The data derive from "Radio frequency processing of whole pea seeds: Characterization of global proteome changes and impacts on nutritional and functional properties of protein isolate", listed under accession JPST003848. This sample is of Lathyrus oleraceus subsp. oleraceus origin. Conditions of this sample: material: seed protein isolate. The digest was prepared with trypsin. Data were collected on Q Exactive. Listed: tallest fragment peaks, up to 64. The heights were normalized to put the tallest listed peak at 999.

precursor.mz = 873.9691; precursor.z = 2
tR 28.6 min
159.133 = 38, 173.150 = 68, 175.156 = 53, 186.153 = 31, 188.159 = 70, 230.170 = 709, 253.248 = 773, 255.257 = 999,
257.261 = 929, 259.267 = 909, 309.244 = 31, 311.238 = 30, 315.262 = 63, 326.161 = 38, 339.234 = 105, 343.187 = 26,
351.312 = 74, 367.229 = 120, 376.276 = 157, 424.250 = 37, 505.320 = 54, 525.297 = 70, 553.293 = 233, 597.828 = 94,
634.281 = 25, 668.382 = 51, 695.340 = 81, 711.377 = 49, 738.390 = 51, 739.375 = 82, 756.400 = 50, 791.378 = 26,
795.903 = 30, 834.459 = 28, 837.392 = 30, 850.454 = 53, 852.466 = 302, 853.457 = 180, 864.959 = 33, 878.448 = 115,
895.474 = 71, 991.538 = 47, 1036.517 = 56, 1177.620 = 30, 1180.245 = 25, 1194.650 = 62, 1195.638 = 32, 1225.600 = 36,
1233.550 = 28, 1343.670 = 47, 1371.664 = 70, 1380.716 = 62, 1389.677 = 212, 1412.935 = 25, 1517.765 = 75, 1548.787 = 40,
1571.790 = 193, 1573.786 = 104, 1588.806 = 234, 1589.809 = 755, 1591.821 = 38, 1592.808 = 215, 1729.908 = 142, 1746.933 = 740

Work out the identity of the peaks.
y1 376.276
y2 505.320
y3 668.382
y5 852.466
y7 1194.650
y7 2+ 597.828
y9 1380.716
b1 367.229
b2 424.250
b3 553.293
b4 739.375
b5 895.474
b9 1371.664
y4-NH3 738.390
y5-H2O 834.459
y6-NH3 991.538
y7-NH3 1177.620
b5-NH3 878.448
b8-NH3 1225.600
a1 339.234
a3 525.297
a4 711.377
a9 1343.670
precursor-H2O 2+ 864.959
precursor 1746.933
tag ion 230.170

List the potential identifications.
#1 (+229.16)-HGEWRPSYEK(+229.16) (99%)